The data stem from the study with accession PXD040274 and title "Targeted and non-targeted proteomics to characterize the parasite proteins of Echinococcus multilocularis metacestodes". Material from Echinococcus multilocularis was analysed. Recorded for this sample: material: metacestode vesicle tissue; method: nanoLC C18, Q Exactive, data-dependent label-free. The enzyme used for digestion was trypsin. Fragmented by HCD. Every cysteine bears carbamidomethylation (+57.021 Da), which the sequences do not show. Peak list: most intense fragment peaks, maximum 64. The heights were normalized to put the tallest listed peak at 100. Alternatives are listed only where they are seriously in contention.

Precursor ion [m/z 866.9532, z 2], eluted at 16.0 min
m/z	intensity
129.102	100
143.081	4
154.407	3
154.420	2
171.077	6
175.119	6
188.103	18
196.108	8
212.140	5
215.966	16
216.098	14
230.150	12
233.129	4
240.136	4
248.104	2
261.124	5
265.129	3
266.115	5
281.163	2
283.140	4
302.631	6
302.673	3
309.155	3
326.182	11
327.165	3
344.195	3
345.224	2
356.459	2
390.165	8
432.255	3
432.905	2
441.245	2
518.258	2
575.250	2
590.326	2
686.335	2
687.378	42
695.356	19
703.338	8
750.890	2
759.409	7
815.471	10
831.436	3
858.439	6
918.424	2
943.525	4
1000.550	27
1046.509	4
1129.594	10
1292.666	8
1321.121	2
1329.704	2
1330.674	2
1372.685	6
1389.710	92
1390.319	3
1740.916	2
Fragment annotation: y1 175.119 | y3 345.224 | y4 432.255 | y6 590.326 | y7 687.378 | y8 815.471 | y9 943.525 | y10 1000.550 | y11 1129.594 | y12 1292.666 | y13 1389.710 | y13²⁺ 695.356 | y14²⁺ 759.409 | b2 216.098 | b3 344.195 | b4 441.245 | b8 918.424 | y13-NH3 1372.685 | y14-NH3²⁺ 750.890 | b3-H2O 326.182 | b3-NH3 327.165 | b13-NH3²⁺ 686.335 | a2 188.103 | p-NH3²⁺ 858.439 | internal-TK-H2O 212.140 | internal-TK 230.150 | internal-PY-CO 233.129 | internal-PY 261.124 | internal-PYE 390.165 | internal-KPYE 518.258 | internal-PYEGQK 703.338
Best hit: NTKPYEGQKPGTSGLR - 0.99
Elemental formula: C74H121N23O25
Precursor error: +0.8 ppm
Backbone bonds with an ion: 12 of 15
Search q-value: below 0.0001
Taxon: Echinococcus multilocularis
Neutral mass: 1731.892 Da
Residues whose order the peaks leave open: N1-T2, G11-T12, G14-L15